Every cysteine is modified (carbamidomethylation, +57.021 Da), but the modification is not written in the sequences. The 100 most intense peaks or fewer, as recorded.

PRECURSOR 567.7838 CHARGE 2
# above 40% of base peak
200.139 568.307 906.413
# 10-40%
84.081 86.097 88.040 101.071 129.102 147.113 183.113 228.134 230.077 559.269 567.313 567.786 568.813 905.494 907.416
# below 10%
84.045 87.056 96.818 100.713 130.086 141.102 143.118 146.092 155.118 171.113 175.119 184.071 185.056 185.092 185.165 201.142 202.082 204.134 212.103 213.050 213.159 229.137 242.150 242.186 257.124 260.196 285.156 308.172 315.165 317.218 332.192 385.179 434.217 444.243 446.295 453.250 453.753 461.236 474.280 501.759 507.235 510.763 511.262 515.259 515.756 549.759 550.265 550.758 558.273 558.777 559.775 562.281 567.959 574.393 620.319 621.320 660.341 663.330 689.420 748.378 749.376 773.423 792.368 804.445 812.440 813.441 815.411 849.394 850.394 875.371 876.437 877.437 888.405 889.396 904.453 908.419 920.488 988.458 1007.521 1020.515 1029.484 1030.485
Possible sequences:
  NDTDDKSVIK - firm
Molecular formula: C46H79N13O20; Calculated mass: 1133.5564 Da; Mass error: -3.0 ppm; Share of listed intensity explained: 33%; Bond coverage: 8 of 9; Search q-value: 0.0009; Termini: one end was not made by the enzyme; Order taken from the database: S7-V8
Ion assignments: 147.113 y1 +K, 260.196 y2 +I, 446.295 y4 +SV, 574.393 y5 +K, 689.420 y6 +D, 804.445 y7 +D, 905.494 y8 +T, 453.250 y8^2, 1020.515 y9 +D, 510.763 y9^2, 230.077 b2 +ND, 875.371 b8, 988.458 b9 +I, 129.102 y1-18, 130.086 y1-17, 242.186 y2-18, 444.243 y8-18^2, 501.759 y9-18^2, 213.050 b2-17, 87.056 a1, 202.082 a2, 558.777 parent-18^2, 559.269 parent-17^2, 567.786 parent^2, 84.081 imm K-17, 86.097 imm L/I, 88.040 imm D, 453.753 y8^2 13C, 511.262 y9^2 13C, 559.775 parent-17^2 13C

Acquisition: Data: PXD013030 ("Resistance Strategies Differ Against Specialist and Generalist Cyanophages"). Sample details: organism: Synechococcus; treatment: cyanophage infection. The digest was prepared with trypsin. Precursors were fragmented using HCD; instrument: Q Exactive.